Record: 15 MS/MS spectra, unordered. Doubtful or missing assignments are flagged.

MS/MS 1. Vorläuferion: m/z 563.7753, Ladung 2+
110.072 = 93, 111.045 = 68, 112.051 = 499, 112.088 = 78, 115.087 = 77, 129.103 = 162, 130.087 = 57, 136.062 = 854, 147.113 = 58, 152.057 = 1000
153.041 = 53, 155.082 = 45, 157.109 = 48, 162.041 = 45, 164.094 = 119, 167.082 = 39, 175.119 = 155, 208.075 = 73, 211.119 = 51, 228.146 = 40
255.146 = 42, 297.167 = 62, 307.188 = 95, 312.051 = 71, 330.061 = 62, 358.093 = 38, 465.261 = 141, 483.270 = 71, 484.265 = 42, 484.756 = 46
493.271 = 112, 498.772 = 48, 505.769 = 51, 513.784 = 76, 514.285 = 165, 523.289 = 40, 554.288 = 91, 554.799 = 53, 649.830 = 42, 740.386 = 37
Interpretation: none found
Precursor neutral mass: 1125.536 Da

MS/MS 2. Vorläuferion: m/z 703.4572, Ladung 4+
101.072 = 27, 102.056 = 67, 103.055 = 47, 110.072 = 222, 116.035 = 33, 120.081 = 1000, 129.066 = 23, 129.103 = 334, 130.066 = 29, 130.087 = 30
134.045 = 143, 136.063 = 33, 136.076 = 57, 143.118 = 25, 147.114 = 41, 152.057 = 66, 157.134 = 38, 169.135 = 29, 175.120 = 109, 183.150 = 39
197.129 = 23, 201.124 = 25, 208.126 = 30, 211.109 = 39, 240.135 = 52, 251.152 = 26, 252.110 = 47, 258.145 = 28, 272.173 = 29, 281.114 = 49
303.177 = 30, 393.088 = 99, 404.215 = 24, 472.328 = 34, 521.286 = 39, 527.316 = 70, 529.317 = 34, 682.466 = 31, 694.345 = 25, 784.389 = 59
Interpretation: unknown
Precursor neutral mass: 2809.800 Da

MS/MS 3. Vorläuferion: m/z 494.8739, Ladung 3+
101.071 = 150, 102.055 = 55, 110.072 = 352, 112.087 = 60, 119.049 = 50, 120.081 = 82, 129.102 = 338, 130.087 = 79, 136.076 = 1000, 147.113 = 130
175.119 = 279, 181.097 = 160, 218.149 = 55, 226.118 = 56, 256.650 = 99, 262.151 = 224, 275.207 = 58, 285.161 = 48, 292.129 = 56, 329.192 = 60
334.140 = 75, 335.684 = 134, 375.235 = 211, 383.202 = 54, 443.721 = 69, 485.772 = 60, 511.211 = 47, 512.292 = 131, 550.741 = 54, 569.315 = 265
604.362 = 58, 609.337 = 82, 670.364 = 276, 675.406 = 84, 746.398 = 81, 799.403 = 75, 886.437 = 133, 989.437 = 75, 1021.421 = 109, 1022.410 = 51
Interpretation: no reliable match
Precursor neutral mass: 1481.600 Da

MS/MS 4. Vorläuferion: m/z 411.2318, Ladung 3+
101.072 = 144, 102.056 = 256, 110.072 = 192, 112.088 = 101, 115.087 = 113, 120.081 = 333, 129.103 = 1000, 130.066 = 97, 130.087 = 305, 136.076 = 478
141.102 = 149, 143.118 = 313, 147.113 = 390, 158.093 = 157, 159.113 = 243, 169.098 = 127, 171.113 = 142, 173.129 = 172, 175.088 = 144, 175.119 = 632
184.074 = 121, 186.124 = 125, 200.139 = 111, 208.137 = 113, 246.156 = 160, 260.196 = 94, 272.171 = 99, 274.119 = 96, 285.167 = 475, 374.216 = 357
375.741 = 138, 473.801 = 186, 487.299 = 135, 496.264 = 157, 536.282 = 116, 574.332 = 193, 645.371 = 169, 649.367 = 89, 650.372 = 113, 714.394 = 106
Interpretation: KSQLEASIQAR as its M+1 isotope
Estimated probability: 90%
Competing matches: none
Precursor neutral mass: 1230.674 Da (M+1 peak); Order taken from the database: K1-E5
Interpreted peaks: 101.072 -> imm Q, 102.056 -> imm E, 112.088 -> imm R-NH3, 158.093 -> y1-NH3, 175.119 -> y1, 246.156 -> y2, 374.216 -> y3, 487.299 -> y4, 574.332 -> y5, 645.371 -> y6

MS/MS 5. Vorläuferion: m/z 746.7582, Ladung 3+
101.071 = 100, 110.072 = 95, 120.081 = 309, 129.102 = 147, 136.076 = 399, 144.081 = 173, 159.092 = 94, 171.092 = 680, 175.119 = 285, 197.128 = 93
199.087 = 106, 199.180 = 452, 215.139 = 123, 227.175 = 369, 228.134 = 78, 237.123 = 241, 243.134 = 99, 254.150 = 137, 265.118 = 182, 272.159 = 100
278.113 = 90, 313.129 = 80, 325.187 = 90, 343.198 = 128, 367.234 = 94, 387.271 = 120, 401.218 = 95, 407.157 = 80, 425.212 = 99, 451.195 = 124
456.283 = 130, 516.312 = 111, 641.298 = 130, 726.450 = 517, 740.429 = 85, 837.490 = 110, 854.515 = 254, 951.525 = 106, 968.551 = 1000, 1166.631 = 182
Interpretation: not identified
Precursor neutral mass: 2237.253 Da

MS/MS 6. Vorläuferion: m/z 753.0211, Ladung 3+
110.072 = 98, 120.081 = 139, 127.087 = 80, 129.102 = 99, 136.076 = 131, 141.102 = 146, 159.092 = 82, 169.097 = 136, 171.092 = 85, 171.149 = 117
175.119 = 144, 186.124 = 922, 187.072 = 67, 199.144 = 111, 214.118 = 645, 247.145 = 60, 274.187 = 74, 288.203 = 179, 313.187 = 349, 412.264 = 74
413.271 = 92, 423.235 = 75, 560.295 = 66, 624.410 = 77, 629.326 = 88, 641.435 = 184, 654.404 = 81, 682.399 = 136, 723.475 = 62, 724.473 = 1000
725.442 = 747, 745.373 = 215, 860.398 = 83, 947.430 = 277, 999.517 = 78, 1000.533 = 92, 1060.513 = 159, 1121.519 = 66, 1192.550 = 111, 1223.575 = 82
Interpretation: no confident match
Precursor neutral mass: 2256.041 Da

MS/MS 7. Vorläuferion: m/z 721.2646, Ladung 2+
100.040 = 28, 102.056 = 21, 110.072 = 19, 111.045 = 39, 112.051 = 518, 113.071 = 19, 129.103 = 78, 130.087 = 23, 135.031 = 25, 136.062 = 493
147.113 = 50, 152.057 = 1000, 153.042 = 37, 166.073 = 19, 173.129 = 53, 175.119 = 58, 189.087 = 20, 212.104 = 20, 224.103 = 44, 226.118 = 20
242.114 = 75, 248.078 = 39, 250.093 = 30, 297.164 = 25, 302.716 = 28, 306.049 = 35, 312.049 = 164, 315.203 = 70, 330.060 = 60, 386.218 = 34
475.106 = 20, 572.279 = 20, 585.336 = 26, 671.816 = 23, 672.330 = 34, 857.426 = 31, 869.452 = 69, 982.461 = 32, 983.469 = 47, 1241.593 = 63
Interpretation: unknown
Precursor neutral mass: 1440.515 Da

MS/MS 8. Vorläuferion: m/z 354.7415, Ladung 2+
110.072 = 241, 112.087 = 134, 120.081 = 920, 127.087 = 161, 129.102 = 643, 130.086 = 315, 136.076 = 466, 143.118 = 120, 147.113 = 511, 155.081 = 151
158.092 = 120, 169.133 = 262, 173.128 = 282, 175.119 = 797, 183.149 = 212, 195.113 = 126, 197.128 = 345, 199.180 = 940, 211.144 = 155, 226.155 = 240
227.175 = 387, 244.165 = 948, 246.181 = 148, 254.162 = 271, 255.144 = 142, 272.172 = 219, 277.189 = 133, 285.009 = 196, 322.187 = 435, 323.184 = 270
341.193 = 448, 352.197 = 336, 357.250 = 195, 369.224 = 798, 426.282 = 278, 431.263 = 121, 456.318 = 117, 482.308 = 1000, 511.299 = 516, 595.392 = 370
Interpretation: unidentified
Precursor neutral mass: 707.468 Da

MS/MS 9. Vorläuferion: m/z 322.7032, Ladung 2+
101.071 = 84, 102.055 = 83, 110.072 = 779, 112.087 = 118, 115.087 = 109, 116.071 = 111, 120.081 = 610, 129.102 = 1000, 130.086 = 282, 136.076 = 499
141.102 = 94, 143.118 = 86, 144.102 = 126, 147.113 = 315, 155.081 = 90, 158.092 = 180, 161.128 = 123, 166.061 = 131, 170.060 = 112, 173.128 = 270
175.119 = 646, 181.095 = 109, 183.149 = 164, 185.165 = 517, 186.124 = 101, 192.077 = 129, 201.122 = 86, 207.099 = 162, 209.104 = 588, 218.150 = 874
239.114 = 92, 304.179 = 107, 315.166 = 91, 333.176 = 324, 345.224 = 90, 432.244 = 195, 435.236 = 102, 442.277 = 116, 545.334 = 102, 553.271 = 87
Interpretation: no confident match
Precursor neutral mass: 643.392 Da

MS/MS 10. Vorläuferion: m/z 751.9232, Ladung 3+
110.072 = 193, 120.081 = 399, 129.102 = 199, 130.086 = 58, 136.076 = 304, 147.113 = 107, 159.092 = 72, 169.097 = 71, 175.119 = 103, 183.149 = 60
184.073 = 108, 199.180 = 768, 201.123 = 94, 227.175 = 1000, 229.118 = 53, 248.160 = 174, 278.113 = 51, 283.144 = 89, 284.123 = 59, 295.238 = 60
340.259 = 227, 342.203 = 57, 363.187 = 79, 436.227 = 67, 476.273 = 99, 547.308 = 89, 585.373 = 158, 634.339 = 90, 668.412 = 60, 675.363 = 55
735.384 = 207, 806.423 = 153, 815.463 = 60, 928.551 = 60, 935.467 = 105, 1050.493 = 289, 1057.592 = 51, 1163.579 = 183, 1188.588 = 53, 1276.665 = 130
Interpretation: unknown
Precursor neutral mass: 2252.748 Da

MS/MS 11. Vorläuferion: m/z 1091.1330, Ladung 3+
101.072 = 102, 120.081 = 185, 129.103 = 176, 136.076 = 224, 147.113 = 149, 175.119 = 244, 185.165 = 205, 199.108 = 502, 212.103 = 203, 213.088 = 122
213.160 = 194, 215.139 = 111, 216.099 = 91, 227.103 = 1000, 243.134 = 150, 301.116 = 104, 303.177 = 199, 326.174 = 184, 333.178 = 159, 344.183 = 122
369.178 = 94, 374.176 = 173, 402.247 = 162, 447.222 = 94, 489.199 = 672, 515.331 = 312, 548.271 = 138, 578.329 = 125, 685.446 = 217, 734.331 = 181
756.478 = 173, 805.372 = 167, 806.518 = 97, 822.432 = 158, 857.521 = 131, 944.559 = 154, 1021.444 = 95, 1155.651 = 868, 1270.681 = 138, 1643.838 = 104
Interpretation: none found
Precursor neutral mass: 3270.377 Da

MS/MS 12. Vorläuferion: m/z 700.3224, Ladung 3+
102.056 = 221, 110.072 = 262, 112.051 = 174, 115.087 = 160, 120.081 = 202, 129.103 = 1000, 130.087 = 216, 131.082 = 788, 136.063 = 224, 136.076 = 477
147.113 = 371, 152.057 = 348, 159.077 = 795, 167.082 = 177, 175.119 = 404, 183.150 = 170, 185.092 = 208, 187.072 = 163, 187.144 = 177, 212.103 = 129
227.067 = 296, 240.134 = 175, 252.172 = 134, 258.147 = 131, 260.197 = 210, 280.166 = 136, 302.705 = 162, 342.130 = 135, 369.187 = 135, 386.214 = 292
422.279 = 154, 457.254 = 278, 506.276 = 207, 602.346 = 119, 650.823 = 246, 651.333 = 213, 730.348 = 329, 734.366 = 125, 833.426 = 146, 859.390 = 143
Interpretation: unidentified
Precursor neutral mass: 2097.945 Da

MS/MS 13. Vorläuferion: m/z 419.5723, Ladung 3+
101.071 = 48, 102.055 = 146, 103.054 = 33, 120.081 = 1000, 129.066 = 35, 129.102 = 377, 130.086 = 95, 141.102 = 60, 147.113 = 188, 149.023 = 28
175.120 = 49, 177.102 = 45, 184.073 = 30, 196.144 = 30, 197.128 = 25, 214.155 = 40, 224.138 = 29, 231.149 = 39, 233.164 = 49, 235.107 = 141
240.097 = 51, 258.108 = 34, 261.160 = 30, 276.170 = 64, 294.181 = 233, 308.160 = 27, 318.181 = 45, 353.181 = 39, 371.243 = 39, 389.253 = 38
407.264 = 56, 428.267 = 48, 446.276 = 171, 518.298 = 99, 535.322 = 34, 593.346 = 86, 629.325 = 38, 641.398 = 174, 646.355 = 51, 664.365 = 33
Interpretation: not identified
Precursor neutral mass: 1255.695 Da

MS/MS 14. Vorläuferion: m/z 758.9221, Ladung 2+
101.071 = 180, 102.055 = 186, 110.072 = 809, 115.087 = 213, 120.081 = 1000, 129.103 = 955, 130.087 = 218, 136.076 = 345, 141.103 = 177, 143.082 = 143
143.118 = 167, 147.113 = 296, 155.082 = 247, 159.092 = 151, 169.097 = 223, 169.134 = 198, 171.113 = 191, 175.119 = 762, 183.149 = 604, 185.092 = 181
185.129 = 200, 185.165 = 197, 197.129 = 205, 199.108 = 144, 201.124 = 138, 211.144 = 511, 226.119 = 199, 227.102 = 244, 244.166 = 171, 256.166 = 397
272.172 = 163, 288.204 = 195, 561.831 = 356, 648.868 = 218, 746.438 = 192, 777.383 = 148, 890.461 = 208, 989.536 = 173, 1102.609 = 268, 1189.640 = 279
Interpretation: AALASGGELAVAKMAR as its M+1 isotope
Estimated probability: 75%
Competing matches: none
Precursor neutral mass: 1515.830 Da (M+1 peak)
Interpreted peaks: 102.055 -> imm E, 115.087 -> a2, 143.082 -> b2, 175.119 -> y1, 256.166 -> b3, 746.438 -> y7, 1102.609 -> y11, 1189.640 -> y12

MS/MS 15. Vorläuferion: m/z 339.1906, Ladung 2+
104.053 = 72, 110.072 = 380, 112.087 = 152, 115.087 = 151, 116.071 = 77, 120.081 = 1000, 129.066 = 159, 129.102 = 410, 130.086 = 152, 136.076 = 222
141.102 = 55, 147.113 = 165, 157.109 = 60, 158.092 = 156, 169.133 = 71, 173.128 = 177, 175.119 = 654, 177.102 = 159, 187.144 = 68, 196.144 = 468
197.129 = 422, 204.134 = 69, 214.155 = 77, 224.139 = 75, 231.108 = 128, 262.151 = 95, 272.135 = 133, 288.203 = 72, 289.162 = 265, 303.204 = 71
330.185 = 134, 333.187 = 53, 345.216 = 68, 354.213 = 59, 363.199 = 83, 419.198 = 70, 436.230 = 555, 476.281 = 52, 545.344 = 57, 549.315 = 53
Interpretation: none found
Precursor neutral mass: 676.367 Da

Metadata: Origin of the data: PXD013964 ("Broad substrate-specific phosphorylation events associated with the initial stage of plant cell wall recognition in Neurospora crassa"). The origin of the sample is Neurospora crassa. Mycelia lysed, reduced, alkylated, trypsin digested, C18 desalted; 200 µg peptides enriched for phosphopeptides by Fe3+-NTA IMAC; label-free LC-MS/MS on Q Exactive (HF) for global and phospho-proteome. Proteins were proteolysed with trypsin.